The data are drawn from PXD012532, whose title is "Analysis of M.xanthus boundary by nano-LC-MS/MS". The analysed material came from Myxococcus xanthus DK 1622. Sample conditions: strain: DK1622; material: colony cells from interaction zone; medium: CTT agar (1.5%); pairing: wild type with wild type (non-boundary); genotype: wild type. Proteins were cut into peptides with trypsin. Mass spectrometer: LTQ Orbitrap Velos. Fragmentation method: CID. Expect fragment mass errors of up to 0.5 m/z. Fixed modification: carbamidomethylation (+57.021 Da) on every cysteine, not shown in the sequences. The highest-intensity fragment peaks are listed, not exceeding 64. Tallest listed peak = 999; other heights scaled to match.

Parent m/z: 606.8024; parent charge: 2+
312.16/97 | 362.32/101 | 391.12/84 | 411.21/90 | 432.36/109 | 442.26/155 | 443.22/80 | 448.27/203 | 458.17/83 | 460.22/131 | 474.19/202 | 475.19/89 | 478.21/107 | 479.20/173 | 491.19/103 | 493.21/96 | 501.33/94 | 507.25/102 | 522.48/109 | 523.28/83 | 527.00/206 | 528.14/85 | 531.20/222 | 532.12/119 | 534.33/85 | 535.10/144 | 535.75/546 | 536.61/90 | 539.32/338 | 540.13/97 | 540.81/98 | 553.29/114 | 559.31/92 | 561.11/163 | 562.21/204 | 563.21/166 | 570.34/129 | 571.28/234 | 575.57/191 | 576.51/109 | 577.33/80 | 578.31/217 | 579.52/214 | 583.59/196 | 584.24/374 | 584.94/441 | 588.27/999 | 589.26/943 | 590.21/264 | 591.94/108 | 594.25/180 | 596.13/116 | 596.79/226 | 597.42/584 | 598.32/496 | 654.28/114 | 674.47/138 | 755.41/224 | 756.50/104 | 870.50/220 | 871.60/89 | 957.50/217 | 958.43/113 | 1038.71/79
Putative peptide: AALSDTDGAVHR (firm)
Monoisotopic mass: 1211.5895 Da
Mass error: +0.6 ppm
Explained intensity: 26%
Bond coverage: 9 of 11
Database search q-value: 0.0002
Source protein: Lipoprotein (MXAN_1672, Q1DBP9)
Measured neutral mass: 1211.590 Da
Matched peaks: 312.16: y2, 411.21: y3, 458.17: b5, 535.75: y10++, 539.32: y5, 540.13: y5 13C, 559.31: b6, 597.42: parent-H2O++, 654.28: y6, 674.47: b7, 755.41: y7, 756.50: y7 13C, 870.50: y8, 871.60: y8 13C, 957.50: y9, 958.43: y9 13C, 1038.71: b11